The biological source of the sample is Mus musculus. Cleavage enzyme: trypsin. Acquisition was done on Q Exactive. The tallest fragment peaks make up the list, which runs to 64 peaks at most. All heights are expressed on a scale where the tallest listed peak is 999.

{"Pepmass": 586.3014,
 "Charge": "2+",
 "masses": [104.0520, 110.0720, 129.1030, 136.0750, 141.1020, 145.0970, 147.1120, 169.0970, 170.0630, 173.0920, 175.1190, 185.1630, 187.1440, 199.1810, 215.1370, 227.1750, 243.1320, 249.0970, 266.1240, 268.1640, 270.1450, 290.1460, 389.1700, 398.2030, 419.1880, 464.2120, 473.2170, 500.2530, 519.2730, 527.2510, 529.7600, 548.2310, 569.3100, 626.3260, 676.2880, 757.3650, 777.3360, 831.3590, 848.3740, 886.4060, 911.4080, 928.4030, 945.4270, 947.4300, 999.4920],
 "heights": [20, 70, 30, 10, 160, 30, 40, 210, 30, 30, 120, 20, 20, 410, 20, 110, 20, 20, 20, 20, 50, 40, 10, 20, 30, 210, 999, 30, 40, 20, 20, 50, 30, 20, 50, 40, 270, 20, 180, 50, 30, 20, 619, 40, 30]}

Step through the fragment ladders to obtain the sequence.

Precursor m/z = 586.3014, charge = 2+, neutral mass = 1170.588 Da.

We read the y series from the C-terminus, starting from water plus a proton (19.018):
y1 175.1190: +156.1012 = R
y2 290.1460: +115.0270 = D
y3 419.1880: +129.0420 = E
y4 548.2310: +129.0430 = E
y5 676.2880: +128.0570 = Q
y6 777.3360: +101.0480 = T
y7 848.3740: +71.0380 = A
y8 945.4270: +97.0530 = P
Last y ion to whole peptide (MH+): 226.17 = a gap consistent with L/I + L/I

Sequence with mass gaps: (226.17 Da)PATQEEDR.

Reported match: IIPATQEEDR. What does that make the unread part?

II accounts for the 226.17 gap (calc. 226.168).
Its calculated mass is 1170.588 Da, and the precursor gives 1170.588.

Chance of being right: 99%
Peak assignments: 141.1020 -> int PA-CO | 145.0970 -> int AT-CO | 169.0970 -> int PA | 173.0920 -> int AT | 175.1190 -> y1 | 199.1810 -> a2 | 227.1750 -> b2 | 270.1450 -> int PAT | 290.1460 -> y2 | 389.1700 -> y6 2+ | 398.2030 -> int PATQ | 419.1880 -> y3 | 464.2120 -> y8-H2O 2+ | 473.2170 -> y8 2+ | 529.7600 -> y9 2+ | 548.2310 -> y4 | 676.2880 -> y5 | 777.3360 -> y6 | 848.3740 -> y7 | 928.4030 -> y8-NH3 | 945.4270 -> y8